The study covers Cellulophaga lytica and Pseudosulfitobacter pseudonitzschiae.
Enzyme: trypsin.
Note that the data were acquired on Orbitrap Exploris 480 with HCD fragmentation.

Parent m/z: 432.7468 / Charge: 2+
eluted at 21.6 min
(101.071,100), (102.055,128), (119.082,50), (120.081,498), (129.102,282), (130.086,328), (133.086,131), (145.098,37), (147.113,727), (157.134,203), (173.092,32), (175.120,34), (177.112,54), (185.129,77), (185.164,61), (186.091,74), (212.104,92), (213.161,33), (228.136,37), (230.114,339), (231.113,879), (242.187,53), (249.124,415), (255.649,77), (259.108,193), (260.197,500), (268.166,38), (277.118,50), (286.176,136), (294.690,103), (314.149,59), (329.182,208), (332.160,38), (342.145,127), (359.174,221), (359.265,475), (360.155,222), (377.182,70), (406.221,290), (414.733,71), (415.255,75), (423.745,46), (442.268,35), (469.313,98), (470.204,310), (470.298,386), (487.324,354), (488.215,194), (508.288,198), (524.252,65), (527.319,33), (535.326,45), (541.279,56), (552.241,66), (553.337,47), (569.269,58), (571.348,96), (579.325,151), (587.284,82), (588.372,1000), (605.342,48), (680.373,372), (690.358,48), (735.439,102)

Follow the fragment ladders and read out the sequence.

The precursor at m/z 432.7468, charge 2+, has a neutral mass of 863.479 Da.

Starting from water plus a proton (19.018), the y series reads from the C-terminus:
y1 147.113: +128.095 = K
y2 260.197: +113.084 = L/I
y3 359.265: +99.068 = V
y4 487.324: +128.059 = Q
y5 588.372: +101.048 = T
y6 735.439: +147.067 = F
Between the last y ion and the whole peptide (MH+): 129.05 = E

Matched to EFTQVLK, 863.475 Da calc. Note that the steps do not separate L from I.

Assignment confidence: 99%
Peak assignments:
147.113 y1
260.197 y2
359.265 y3
487.324 y4
588.372 y5
294.690 y5++
735.439 y6
277.118 b2
129.102 y1-H2O
130.086 y1-NH3
242.187 y2-H2O
469.313 y4-H2O
470.298 y4-NH3
571.348 y5-NH3
286.176 y5-NH3++
259.108 b2-H2O
360.155 b3-H2O
488.215 b4-H2O
587.284 b5-H2O
102.055 a1
249.124 a2
423.745 precursor-H2O++
185.164 int VL-CO
212.104 int TQ-H2O
213.161 int VL
228.136 int QV
230.114 int TQ
329.182 int TQV
359.174 int FTQ-H2O
377.182 int FTQ
442.268 int TQVL
101.071 imm(Q)
120.081 imm(F)